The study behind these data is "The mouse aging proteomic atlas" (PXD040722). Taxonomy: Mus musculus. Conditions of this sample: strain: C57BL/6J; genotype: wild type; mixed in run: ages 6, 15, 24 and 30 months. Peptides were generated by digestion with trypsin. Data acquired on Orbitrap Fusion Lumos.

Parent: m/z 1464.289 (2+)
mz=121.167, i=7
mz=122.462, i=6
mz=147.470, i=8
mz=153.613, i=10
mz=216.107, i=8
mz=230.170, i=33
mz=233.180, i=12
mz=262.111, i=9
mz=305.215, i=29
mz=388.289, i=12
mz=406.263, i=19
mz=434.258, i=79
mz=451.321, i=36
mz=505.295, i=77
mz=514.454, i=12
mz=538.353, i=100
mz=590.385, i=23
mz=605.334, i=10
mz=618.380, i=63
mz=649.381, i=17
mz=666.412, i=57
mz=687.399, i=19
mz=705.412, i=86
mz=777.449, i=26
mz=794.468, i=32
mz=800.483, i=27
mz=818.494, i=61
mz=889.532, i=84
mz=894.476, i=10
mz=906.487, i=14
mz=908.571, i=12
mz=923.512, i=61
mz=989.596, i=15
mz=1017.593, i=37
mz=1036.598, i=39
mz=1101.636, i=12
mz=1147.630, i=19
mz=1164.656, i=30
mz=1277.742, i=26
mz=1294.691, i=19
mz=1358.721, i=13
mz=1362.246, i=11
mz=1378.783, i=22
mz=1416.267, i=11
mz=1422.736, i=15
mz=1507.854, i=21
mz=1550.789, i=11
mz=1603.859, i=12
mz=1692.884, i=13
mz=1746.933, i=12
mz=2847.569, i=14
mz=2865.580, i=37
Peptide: (tmtpro)-EALSLAQM(ox)QEQTLQLEQQSK(tmtpro) - high
Modified residues: a TMTpro tag on the N-terminus, oxidation on M8 and a TMTpro tag on K20
Theoretical neutral mass: 2926.5567 Da
Share of listed intensity explained: 77%
Species: Mus musculus
Observed mass: 2926.563 Da
Labelled peaks: 451.321 y1+ +K(tmtpro), 538.353 y2+ +S, 666.412 y3+ +Q, 794.468 y4+ +Q, 923.512 y5+ +E, 1036.598 y6+ +L, 1164.656 y7+ +Q, 1277.742 y8+ +L, 1378.783 y9+ +T, 434.258 b1+ +(tmtpro)-E, 505.295 b2+ +A, 618.380 b3+ +L, 705.412 b4+ +S, 818.494 b5+ +L, 889.532 b6+ +A, 1017.593 b7+ +Q, 649.381 y3-NH3+, 777.449 y4-NH3+, 906.487 y5-NH3+, 1147.630 y7-NH3+, 1746.933 y12-NH3+, 687.399 b4-H2O+, 800.483 b5-H2O+, 406.263 a1+, 590.385 a3+, 989.596 a7+, 305.215 intact tag